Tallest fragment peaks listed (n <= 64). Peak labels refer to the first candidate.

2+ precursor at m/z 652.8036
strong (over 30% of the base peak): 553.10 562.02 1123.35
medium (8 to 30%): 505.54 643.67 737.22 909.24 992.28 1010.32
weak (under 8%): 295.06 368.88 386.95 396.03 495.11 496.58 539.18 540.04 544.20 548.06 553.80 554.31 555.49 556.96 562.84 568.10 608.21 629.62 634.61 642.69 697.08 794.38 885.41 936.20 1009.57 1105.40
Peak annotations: y2 = 295.06, y3 = 396.03, b4 = 495.11, b9-H2O(2+) = 496.58, b9(2+) = 505.54, b10-H2O(2+) = 553.10, b10(2+) = 562.02, y5 = 568.10, b5 = 608.21, precursor-H2O(2+) = 643.67, y6 = 697.08, b6 = 737.22, b8 = 909.24, b9-H2O = 992.28, b9 = 1010.32, b10-H2O = 1105.40, b10 = 1123.35
Top hit: HLDELEGDTLY, very high
PTMs: none; Monoisotopic mass: 1303.5932 Da; Mass error: -0.4 ppm; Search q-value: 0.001; From protein: Uncharacterized protein (VNG_0207H, Q9HSI9); Measured neutral mass: 1303.593 Da; Residues the ladder does not order: H1-E4, G7-D8

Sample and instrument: The study's record names Halobacterium salinarum and Homo sapiens. Recorded for this sample: strain: NRC-1; material: gas vesicle-depleted cell lysate; medium: complex Halobacterium medium with trace metals (CM+). Protease: trypsin. The peptide ions were fragmented by CID; the mass spectrometer was LTQ Orbitrap. The fragment scans are low resolution (about ±0.5 m/z).